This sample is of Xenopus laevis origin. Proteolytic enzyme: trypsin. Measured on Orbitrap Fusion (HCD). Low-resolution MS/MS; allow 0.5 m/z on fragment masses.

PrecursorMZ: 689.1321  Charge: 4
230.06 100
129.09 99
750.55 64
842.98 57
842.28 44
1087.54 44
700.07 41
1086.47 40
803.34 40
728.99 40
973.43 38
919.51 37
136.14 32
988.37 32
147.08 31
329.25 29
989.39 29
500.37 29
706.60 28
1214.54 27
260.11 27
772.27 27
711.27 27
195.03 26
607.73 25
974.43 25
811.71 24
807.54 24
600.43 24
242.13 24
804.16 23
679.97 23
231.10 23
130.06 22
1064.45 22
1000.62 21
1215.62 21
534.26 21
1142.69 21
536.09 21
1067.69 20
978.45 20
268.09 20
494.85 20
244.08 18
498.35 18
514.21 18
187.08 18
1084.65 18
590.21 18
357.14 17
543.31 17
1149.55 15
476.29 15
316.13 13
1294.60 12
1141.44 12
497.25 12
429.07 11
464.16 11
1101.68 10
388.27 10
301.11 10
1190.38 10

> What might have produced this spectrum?
- TQVQGIKDEAALTAIKLNDENQLLK 99%

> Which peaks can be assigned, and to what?
y1-H2O+ = 129.09 | y1+ = 147.08 | y3++ = 187.08 | b2+ = 230.06 | y2-H2O+ = 242.13 | y2+ = 260.11 | a3+ = 301.11 | b3+ = 329.25 | b5-NH3+ = 497.25 | b9++ = 500.37 | b5+ = 514.21 | y12++ = 700.07 | y13++ = 750.55 | y15++ = 842.98 | y8+ = 973.43 | y8+ M+1 = 974.43 | y19++ = 1064.45 | y9+ = 1086.47 | b11+ = 1141.44 | y21++ = 1149.55 | y10+ = 1214.54 | y10+ M+1 = 1215.62

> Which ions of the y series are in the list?
y1, y2, y3, y8, y9, y10, y12, y13, y15, y19 and y21.

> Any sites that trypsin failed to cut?
2, on the C-terminal side of K7 and K16.